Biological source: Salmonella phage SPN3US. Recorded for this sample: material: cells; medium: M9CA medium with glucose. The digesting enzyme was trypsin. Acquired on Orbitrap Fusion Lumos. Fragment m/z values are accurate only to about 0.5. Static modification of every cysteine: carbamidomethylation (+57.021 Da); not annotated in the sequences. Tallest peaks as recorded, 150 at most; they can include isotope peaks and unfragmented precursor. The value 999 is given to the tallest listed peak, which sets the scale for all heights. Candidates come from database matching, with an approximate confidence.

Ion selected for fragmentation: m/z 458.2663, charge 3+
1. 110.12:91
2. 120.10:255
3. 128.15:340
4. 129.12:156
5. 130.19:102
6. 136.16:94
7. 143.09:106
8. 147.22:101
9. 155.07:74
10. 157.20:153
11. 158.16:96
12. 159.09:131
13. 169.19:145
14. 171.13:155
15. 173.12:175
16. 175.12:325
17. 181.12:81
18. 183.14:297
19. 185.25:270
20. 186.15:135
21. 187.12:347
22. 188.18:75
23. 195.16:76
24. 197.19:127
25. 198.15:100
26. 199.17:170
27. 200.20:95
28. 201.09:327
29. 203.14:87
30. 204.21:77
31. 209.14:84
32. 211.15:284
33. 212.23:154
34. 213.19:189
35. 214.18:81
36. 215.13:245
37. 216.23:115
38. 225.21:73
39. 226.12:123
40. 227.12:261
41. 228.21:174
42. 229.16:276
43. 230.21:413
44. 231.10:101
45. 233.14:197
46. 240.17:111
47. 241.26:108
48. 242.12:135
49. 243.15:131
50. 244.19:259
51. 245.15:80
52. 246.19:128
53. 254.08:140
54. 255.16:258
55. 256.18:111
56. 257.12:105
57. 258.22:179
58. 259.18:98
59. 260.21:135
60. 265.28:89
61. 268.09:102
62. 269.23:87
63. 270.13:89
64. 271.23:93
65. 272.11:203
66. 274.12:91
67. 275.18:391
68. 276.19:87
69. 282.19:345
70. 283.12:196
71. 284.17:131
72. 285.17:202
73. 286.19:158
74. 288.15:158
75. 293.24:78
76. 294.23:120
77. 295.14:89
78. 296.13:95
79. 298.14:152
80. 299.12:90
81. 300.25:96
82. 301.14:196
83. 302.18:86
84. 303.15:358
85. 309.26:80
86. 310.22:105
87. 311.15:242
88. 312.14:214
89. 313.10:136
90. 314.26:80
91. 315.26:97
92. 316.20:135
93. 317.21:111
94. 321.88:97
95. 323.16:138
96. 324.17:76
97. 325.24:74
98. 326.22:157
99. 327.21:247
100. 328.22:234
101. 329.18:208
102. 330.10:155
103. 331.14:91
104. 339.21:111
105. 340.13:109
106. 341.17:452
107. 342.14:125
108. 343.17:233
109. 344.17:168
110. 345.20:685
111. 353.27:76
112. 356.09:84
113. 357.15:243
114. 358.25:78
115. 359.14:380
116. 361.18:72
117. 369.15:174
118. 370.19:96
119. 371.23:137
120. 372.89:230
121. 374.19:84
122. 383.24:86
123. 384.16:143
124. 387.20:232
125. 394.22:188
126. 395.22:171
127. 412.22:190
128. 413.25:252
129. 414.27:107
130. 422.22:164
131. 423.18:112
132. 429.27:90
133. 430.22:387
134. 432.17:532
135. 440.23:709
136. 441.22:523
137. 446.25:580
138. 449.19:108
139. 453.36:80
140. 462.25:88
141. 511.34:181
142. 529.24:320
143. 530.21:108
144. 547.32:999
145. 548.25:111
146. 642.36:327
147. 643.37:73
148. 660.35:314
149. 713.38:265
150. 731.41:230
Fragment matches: y5 547.32, y3 345.20, y4 446.25, b3 432.17, a2 275.18, b2 303.15, a1 128.15, b5 642.36, y1 175.12, b4 529.24, y6 660.35, b6 713.38, immonium F 120.10, y7 731.41, b2-H2O 285.17, y2 288.15, y5 isotope 548.25, b4 isotope 530.21
Best hit: (ac)-IFEPLALTTGIR
Certainty: moderate, 75%
Also possible: none found
Measured neutral mass: 1371.777 Da